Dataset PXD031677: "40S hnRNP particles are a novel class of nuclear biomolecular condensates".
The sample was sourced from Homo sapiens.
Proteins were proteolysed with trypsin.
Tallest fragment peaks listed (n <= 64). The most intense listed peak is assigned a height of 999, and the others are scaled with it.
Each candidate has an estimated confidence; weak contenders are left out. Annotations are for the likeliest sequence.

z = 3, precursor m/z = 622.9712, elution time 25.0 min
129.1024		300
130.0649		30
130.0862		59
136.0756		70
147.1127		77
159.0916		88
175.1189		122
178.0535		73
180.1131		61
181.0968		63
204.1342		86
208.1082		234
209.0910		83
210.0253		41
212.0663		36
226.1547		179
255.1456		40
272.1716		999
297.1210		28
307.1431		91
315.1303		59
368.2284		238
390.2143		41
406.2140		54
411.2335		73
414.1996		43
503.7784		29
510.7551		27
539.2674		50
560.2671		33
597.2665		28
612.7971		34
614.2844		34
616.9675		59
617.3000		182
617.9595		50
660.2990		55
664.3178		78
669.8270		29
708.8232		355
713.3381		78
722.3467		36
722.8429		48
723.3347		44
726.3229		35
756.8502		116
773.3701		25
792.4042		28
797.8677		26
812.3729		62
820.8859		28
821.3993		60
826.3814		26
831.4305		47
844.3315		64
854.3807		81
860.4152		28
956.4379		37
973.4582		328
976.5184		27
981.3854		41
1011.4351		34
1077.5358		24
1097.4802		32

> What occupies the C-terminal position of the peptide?
Lysine [K].

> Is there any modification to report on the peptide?
Reportable modification: yes; carbamidomethylation on C11 and carbamidomethylation on C14.

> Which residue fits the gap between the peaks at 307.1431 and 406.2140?
The gap is 99.0709, which matches valine (V), residue mass 99.0684.

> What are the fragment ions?
147.1127 [y1 +K]; 307.1431 [y2 +C[Carbamidomethyl]]; 406.2140 [y3 +V]; 844.3315 [y6 +YC[Carbamidomethyl]D]; 981.3854 [y7 +H]; 660.2990 [y10++ +PQI]; 708.8232 [y11++ +P]; 821.3993 [y13++ +PK]; 129.1024 [y1-H2O]; 130.0862 [y1-NH3]; 208.1082 [b2-H2O]; 209.0910 [b2-NH3]; 503.7784 [b9-NH3++]; 722.3467 [b12-H2O++]; 722.8429 [b12-NH3++]; 616.9675 [precursor-H2O+++]; 617.3000 [precursor-NH3+++]; 136.0756 [Y immonium]

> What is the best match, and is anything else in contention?
QPPKPPQIHYC[Carbamidomethyl]DVC[Carbamidomethyl]K (99%)

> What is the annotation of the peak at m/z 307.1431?
m/z 307.1431 is assigned as y2, that is, the last 2 residues (CK), charge 1+.

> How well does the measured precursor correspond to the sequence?
Theory gives m/z 622.9712; the error is then +0.1 ppm.

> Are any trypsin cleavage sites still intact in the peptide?
The peptide contains none.